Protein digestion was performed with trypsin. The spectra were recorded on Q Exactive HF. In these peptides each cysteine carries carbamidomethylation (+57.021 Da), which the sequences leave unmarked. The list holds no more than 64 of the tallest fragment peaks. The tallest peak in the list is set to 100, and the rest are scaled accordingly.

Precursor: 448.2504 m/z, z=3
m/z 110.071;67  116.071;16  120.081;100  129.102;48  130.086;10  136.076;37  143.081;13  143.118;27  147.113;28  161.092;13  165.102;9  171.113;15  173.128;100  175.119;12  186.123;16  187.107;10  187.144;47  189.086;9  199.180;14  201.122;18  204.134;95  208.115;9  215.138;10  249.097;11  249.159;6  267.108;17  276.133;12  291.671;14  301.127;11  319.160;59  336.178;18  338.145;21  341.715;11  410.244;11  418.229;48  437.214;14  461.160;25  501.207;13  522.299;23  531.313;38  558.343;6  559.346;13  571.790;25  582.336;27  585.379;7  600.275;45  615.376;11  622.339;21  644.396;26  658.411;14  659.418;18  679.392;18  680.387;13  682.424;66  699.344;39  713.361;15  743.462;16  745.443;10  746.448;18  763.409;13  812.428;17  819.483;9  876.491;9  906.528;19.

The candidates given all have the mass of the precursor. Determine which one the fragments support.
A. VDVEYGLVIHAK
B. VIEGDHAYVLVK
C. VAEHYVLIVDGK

Choice C, VAEHYVLIVDGK. b and y ions matched in the spectrum: 2 for A, 2 for B and 15 for C.

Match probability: 99%
Explained peaks: y1 (147.113), y2 (204.134), y3 (319.160), y4 (418.229), y5 (531.313), y6 (644.396), y7 (743.462), y8 (906.528), y9^2+ (522.299), y11^2+ (622.339), b2 (171.113), b4 (437.214), b5 (600.275), b6 (699.344), b7 (812.428), y1-H2O (129.102), y1-NH3 (130.086), y2-H2O (186.123), y2-NH3 (187.107), a2 (143.118), int(EH-H2O) (249.097), int(EH) (267.108), int(HY) (301.127), int(AEH) (338.145), int(AEHY) (501.207), imm. H (110.071), imm. Y (136.076)